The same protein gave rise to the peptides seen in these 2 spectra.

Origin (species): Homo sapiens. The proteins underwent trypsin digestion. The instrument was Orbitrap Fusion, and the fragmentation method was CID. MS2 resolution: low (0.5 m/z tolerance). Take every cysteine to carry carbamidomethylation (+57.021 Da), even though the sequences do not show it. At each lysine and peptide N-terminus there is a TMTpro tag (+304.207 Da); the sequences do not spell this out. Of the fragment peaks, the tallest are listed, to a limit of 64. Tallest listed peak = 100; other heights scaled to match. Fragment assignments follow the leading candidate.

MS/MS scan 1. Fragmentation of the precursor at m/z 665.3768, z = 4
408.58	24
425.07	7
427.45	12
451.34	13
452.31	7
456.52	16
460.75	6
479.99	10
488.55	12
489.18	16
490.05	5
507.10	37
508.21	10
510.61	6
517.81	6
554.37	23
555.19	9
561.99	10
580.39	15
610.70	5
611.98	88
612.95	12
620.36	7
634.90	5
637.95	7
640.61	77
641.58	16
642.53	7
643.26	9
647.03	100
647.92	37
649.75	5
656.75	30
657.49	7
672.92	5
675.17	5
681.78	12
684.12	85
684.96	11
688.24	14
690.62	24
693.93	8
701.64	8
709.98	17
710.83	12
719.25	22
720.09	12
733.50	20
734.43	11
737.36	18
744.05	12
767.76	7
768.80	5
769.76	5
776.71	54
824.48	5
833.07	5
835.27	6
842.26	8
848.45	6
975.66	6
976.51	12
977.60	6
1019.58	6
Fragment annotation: y1 451.34, y3++ or b2 507.10, y10+++ 561.99, y2 580.39, b3 620.36, y6++ 640.61, b9++ 647.03, y7++ 684.12, b10++ 690.62, b11-H2O++ 709.98, b4 733.50, b4 isotope 734.43, y9++ 776.71, b5 848.45, b6 976.51, b6 isotope 977.60
Match: SDLIDQMNASGPIKEK (firm, 99%)

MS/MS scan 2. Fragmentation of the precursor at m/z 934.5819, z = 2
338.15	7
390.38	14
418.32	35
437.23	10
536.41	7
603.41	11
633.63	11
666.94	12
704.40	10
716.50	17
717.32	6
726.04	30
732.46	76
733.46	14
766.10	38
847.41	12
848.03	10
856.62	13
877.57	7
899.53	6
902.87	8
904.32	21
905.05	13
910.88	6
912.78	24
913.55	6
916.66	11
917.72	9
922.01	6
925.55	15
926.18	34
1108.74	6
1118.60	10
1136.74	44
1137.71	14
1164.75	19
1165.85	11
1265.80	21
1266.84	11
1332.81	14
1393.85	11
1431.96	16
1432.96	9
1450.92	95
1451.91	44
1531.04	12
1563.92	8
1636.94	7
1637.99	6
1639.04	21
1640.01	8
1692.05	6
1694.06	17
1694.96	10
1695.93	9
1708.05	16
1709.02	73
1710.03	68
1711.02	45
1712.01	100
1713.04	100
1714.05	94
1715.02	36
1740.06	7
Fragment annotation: y2 338.15, a1 390.38, b1 418.32, y3 437.23, y4 536.41, b3 603.41, y8++ 633.63, b7++ 666.94, b4 704.40, b8++ 716.50, y10++ 726.04, y6 732.46, y6 isotope 733.46, b9++ 766.10, parent-H2O++ 925.55, a5 1108.74, b5 1136.74, b5 isotope 1137.71, y7 1164.75, y7 isotope 1165.85, y8 1265.80, y8 isotope 1266.84, b7 1332.81, y9 1393.85, b8 1431.96, b8 isotope 1432.96, y10 1450.92, y10 isotope 1451.91, b9 1531.04, b10 1694.06, b10 isotope 1694.96
Match: IGQTKPVVVYR (firm, 99%)

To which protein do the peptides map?
Lymphoid-specific helicase (HELLS, Q9NRZ9).

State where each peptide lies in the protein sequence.
IGQTKPVVVYR (711-721), SDLIDQMNASGPIKEK (804-819).

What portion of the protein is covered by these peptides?
27/838 residues (3%).